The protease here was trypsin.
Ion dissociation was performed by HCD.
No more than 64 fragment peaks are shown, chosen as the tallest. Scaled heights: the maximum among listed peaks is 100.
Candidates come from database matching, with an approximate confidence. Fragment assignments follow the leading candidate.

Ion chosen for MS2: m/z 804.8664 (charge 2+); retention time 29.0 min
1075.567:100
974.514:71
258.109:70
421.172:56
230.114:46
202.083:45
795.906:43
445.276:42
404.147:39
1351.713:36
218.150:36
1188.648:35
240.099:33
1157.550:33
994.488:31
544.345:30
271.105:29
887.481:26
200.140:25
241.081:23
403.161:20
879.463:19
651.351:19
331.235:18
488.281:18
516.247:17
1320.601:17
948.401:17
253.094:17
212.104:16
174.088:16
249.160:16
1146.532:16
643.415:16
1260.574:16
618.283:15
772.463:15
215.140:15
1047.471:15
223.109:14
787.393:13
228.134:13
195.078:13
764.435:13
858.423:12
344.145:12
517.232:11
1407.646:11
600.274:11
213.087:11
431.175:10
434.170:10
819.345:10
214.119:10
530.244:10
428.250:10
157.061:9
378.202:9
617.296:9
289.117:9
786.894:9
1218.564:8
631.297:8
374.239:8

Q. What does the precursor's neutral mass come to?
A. Evaluating 2 × (m/z − 1.00728) gives 1607.718 Da.

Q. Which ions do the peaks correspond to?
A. [(374.239, "y3 +NLK"), (488.281, "y4 +N"), (651.351, "y5 +Y"), (764.435, "y6 +L"), (879.463, "y7 +D"), (994.488, "y8 +D"), (1157.550, "y9 +Y"), (1320.601, "y10 +Y"), (1407.646, "y11 +S"), (202.083, "b2 +NS"), (289.117, "b3 +S"), (271.105, "b3-H2O"), (434.170, "b4-H2O"), (174.088, "a2")]

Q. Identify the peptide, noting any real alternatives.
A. NSSYYDDLYNNLK
How sure: 99%
Competing matches: none
Further peaks fit a co-eluting peptide: QEYLTSDEVVNIAK, charge 2, m/z 804.91; its peaks: y2 218.150, b2 258.109, y3 331.235, b3 421.172, y4 445.276, y5 544.345, y6 643.415, y7 772.463, y8 887.481, y9 974.514, y10 1075.567, y11 1188.648, y12 1351.713